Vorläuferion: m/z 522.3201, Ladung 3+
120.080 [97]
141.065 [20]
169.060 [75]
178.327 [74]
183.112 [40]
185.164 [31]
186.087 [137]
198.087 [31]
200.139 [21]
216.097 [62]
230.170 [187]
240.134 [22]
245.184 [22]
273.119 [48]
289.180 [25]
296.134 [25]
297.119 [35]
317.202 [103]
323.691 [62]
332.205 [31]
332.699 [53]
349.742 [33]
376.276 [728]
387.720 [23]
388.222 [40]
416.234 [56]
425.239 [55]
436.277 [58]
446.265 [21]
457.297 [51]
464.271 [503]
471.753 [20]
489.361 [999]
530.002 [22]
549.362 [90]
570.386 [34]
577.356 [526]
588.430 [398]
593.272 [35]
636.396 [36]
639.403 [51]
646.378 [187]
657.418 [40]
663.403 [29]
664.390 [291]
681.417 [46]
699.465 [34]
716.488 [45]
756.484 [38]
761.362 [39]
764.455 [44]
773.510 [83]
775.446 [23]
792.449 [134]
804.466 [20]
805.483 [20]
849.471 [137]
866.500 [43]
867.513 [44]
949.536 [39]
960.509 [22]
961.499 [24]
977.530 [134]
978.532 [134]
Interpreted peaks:
376.276: y1
489.361: y2
245.184: y2^2+
588.430: y3
716.488: y4
773.510: y5
317.202: b1
464.271: b2
577.356: b3
664.390: b4
792.449: b5
849.471: b6
977.530: b7
699.465: y4-NH3
756.484: y5-NH3
446.265: b2-H2O
646.378: b4-H2O
960.509: b7-NH3
436.277: a2
549.362: a3
636.396: a4
764.455: a5
949.536: a7
186.087: int. QG
198.087: int. SQ-H2O
216.097: int. SQ
273.119: int. SQG
120.080: Imm-F
230.170: whole tag
978.532: b7 13C
What it could be:
#1 [TMT6plex]-SFLSQGQVLK[TMT6plex]: high
Mods: a TMT 6/10/11-plex tag on the N-terminus and a TMT 6/10/11-plex tag on K10 | Precursor mass error: -0.4 ppm | Cleavages seen: 9 of 9 | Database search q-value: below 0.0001 | Protein: ATP synthase peripheral stalk subunit OSCP, mitochondrial (ATP5PO, P48047) | Residues: 163-172 | Stretches of unproven order: none

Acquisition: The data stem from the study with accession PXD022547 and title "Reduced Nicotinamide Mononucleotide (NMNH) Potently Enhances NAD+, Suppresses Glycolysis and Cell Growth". The material is from Homo sapiens. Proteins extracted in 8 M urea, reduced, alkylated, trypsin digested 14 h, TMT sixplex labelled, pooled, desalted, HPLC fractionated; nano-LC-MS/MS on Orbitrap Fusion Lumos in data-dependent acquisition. Conditions of this sample: material: cultured cells. Proteins were subjected to digestion with trypsin. Acquisition: HCD on Orbitrap Fusion Lumos.